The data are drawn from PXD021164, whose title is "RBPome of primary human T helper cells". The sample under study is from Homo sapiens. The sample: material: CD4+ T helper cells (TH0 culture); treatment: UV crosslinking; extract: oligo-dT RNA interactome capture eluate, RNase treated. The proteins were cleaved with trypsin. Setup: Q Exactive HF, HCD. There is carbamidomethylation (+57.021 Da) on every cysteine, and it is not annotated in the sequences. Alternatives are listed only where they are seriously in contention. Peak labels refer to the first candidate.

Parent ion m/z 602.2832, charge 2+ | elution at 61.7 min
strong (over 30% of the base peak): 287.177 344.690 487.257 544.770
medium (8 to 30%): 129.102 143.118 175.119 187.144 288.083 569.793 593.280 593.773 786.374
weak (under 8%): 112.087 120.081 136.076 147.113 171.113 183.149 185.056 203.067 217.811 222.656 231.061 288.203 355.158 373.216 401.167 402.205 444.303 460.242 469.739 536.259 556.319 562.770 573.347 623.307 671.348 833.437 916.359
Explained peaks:
| m/z | ion |
|---|---|
| 112.087 | imm(R-NH3) |
| 143.118 | internal-GI-CO |
| 171.113 | internal-GI |
| 175.119 | y1 |
| 203.067 | a2 |
| 231.061 | b2 |
| 288.083 | b3 |
| 288.203 | y2 |
| 344.690 | y5^2 |
| 401.167 | b4 |
| 402.205 | y6^2 |
| 444.303 | y3 |
| 487.257 | y8^2 |
| 536.259 | y9-NH3^2 |
| 544.770 | y9^2 |
| 556.319 | y4-NH3 |
| 573.347 | y4 |
| 593.280 | precursor-H2O^2 |
| 593.773 | precursor-NH3^2 |
| 671.348 | y5-NH3 |
| 786.374 | y6-NH3 |
| 916.359 | b8 |
Match: DDGIDDERLR - near certain, 99%
Mass error: -0.7 ppm; Bonds covered: 9 of 9; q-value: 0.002; Order not fixed by the main ion series: none